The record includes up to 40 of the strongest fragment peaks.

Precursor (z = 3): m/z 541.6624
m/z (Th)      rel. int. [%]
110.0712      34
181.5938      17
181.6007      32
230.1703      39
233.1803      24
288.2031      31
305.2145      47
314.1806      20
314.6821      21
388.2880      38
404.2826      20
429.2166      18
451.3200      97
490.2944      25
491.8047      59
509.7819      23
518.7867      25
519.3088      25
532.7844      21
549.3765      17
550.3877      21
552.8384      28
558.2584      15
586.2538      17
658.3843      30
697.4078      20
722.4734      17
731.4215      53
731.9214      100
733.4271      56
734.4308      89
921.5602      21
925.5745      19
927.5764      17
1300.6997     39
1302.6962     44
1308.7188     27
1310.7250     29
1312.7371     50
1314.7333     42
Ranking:
1. [TMTpro]-VDRPETAVK[TMTpro] (99%)
Formula: C59[13C]14H125N15[15N]4O21
Monoisotopic mass: 1621.9649 Da
Share of listed intensity explained: 21%
Bonds covered: 5 of 8
Taxon: Mus musculus
Precursor neutral mass: 1621.965 Da
Residues whose order the peaks leave open: R3-E5, T6-A7
Fragment matches:
305.2145: whole tag
404.2826: b1
451.3200: y1
519.3088: b2
550.3877: y2
552.8384: y7^2
658.3843: b3-NH3
722.4734: y4

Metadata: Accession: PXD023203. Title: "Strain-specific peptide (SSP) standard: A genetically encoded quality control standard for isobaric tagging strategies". Material from Mus musculus was analysed. Conditions of this sample: material: liver; mixed channels: liver from 8 mouse strains (129S1/SvImJ, A/J, C57BL/6J, CAST/EiJ, NOD/ShiLtJ, NZO/HlLtJ, PWK/PhJ, WSB/EiJ). Digestion: trypsin. Spectra were acquired by HCD fragmentation; the instrument was Orbitrap Eclipse.